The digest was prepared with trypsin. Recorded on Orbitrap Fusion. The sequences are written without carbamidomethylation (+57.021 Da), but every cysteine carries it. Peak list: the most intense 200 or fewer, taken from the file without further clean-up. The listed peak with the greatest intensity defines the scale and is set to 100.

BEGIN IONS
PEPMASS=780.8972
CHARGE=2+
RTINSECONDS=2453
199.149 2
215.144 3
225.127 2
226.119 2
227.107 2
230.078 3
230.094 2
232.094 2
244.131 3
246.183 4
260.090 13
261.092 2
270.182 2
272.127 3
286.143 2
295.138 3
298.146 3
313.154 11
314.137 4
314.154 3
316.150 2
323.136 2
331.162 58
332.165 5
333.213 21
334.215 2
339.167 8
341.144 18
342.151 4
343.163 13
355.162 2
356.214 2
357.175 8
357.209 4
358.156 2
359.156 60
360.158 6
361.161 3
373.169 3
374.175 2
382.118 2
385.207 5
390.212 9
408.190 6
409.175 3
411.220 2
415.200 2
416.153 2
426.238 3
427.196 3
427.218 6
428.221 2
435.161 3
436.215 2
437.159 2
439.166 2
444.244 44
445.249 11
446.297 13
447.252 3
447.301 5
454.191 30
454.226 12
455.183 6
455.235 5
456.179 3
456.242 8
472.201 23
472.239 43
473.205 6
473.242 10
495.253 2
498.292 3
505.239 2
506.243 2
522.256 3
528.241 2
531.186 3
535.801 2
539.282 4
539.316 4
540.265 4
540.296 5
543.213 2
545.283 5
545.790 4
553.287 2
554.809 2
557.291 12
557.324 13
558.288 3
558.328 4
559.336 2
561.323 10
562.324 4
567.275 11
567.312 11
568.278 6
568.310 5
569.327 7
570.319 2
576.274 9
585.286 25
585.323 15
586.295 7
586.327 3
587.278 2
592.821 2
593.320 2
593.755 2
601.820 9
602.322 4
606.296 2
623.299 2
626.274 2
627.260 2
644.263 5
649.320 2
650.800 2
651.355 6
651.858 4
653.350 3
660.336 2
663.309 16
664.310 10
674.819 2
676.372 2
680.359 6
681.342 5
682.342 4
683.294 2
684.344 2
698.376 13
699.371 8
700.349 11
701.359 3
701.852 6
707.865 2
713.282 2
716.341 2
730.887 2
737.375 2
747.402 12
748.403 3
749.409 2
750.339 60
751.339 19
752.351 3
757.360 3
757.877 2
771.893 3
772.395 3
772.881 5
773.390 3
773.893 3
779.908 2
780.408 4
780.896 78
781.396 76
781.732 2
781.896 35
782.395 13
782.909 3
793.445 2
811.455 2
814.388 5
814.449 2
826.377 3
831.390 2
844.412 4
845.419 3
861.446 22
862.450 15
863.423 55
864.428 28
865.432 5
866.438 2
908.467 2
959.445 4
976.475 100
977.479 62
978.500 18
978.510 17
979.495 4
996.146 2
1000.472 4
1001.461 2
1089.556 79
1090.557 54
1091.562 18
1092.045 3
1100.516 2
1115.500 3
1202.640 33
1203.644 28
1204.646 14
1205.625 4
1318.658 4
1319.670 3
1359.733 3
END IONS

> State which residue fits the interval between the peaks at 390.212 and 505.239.
Spacing 115.027 -> aspartate (D), residue mass 115.027.

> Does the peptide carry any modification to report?
Modifications to report: none.

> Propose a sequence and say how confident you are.
ELNDLLLSSADGWK
Confidence: very high, 99%
Runners-up: -

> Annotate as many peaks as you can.
390.212 y3, 505.239 y4, 576.274 y5, 663.309 y6, 750.339 y7, 863.423 y8, 1318.658 y12, 357.175 b3, 472.201 b4, 585.286 b5, 698.376 b6, 811.455 b7, 707.865 y13-NH3^2, 339.167 b3-H2O, 454.191 b4-H2O, 567.275 b5-H2O, 680.359 b6-H2O, 681.342 b6-NH3, 793.445 b7-H2O, 557.291 a5, 771.893 precursor-H2O^2, 780.896 precursor^2, 456.242 internal-LNDL, 473.205 b4+i, 568.278 b5-H2O+i, 586.295 b5+i, 664.310 y6+i, 682.342 b6-NH3+i, 751.339 y7+i, 772.395 precursor-H2O^2+i, 781.396 precursor^2+i, 781.896 precursor^2+2i, 782.395 precursor^2+3i, 864.428 y8+i, 865.432 y8+2i, 866.438 y8+3i, 1319.670 y12+i

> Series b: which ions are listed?
b3, b4, b5, b6 and b7.

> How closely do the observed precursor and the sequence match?
Error in ppm: -2.1 (calculated m/z 780.8988).

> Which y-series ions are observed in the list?
y3, y4, y5, y6, y7, y8 and y12.

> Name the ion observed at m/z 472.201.
m/z 472.201 is b4: the first 4 residues (ELND), charge 1+.